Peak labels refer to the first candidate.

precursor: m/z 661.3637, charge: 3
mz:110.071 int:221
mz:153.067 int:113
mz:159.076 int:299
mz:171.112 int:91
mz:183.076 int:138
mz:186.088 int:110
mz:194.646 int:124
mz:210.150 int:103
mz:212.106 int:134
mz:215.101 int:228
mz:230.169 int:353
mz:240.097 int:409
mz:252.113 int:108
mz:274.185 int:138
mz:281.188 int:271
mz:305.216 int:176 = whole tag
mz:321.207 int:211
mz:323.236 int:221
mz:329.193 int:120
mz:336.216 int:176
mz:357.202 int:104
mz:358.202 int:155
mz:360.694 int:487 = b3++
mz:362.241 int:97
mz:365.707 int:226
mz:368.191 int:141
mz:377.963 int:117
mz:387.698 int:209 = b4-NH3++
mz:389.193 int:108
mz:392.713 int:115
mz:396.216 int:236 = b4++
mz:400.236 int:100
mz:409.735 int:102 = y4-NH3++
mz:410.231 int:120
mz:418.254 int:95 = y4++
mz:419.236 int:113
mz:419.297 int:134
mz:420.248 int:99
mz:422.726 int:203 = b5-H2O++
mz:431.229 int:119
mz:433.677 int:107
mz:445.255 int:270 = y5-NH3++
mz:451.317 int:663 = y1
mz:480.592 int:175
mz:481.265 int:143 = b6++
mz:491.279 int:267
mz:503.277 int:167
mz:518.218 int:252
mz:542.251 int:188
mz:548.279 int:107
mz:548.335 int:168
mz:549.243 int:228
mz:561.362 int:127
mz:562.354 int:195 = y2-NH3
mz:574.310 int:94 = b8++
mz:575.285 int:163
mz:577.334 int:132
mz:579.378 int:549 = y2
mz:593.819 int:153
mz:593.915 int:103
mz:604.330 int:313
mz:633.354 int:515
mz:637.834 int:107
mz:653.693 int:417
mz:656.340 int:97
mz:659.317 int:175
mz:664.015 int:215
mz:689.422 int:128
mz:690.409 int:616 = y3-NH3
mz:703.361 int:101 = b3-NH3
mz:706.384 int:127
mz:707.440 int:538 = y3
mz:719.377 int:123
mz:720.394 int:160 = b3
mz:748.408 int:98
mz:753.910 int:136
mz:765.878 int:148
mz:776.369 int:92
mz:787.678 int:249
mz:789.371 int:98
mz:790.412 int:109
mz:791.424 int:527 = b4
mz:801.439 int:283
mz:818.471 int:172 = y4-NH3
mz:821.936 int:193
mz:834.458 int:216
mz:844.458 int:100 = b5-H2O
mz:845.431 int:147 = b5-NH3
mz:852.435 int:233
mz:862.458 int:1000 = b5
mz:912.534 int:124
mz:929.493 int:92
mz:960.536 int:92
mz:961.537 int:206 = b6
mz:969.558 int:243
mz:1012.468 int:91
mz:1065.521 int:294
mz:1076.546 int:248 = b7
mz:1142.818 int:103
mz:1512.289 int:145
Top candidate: (tmtpro)-R(cit)EEAAVDAQQQK(tmtpro)
Match probability: 0.70
Not ruled out: another sequence or form (confidence 0.30)
Measured neutral mass: 1981.069 Da

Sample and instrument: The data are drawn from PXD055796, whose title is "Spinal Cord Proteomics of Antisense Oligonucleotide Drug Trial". The origin of the sample is Homo sapiens. Sample conditions: run type: fraction series; material: spinal cord tissue; extract: high-pH reversed-phase peptide fraction; fraction: 43. Proteolytic enzyme: trypsin. Instrument: Orbitrap Astral; fragmentation: HCD.